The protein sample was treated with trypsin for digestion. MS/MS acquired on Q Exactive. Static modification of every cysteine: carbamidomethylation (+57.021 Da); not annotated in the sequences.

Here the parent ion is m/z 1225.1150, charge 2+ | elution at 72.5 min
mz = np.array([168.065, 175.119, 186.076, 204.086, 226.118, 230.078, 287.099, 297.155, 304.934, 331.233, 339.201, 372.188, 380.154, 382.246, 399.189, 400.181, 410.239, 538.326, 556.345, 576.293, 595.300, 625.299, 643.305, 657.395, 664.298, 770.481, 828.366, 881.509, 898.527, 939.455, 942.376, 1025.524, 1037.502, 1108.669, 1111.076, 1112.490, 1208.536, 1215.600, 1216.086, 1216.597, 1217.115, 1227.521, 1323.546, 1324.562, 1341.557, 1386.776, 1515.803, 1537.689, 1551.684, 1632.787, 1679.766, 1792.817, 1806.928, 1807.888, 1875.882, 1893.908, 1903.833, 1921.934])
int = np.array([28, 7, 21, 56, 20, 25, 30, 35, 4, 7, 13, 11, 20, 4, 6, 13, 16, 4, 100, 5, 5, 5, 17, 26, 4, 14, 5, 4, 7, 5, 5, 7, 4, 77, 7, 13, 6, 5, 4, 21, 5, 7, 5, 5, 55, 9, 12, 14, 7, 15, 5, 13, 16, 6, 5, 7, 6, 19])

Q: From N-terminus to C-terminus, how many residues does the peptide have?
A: 22 amino acid residues.

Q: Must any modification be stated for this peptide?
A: No modifications to list.

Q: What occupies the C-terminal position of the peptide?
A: Lysine, written K.

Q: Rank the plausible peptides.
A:
- NDGLKDGSFEYDPIQLTPQAIK - 0.99

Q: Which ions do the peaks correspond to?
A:
331.23: y3
556.35: y5
657.40: y6
770.48: y7
898.53: y8
1108.67: y10
1386.78: y12
1515.80: y13
1806.93: y16
1921.93: y17
1025.52: y18++
230.08: b2
287.10: b3
400.18: b4
643.31: b6
1341.56: b12
1551.68: b14
1679.77: b15
1792.82: b16
1893.91: b17
881.51: y8-NH3
625.30: b6-H2O
1208.54: b11-H2O
1323.55: b12-H2O
1875.88: b17-H2O
372.19: a4
1216.60: p-NH3++
226.12: internal-PQ
297.16: internal-PQA
339.20: internal-PIQ
410.24: internal-PQAI

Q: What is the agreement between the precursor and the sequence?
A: The calculated m/z is 1225.1159, so the error is -0.7 ppm.